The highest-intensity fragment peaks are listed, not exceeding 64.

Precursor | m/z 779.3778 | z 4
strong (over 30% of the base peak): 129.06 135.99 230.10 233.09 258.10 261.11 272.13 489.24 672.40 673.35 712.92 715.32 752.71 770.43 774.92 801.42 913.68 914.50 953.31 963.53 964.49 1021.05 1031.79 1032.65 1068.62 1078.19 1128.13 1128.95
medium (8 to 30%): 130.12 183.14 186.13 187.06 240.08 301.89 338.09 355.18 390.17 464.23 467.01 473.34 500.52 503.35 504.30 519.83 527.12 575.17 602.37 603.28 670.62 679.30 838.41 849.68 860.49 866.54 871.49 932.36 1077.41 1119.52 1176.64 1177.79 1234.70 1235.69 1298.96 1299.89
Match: QEPYENVTLDVEEQHQGSVMQALGERK
Estimated probability: 99%
Modifications: none; Formula: C131H208N38O48S; Calculated monoisotopic mass: 3113.4724 Da; Intensity explained: 50%; Bond coverage: 16 of 26; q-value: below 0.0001; Precursor neutral mass: 3113.482 Da
Fragment assignments:
129.06 y1-H2O
135.99 Y immonium
230.10 a2
240.08 b2-H2O
258.10 b2
301.89 y5^2
338.09 b3-NH3
355.18 b3
467.01 y8^2
489.24 y4
602.37 y5
752.71 y20^3
774.92 precursor-H2O^4
801.42 y7
849.68 y15^2
860.49 b7
866.54 y23^3
913.68 y16^2
932.36 y8
953.31 y25^3
963.53 y17^2
1021.05 y18^2
1031.79 y9
1077.41 y19^2
1128.13 y20^2
1177.79 y21^2
1234.70 y22^2
1298.96 y23^2

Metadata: Digest: trypsin. The mass spectrometer used was Orbitrap Fusion, with HCD as the fragmentation method. MS2 resolution: low (0.5 m/z tolerance).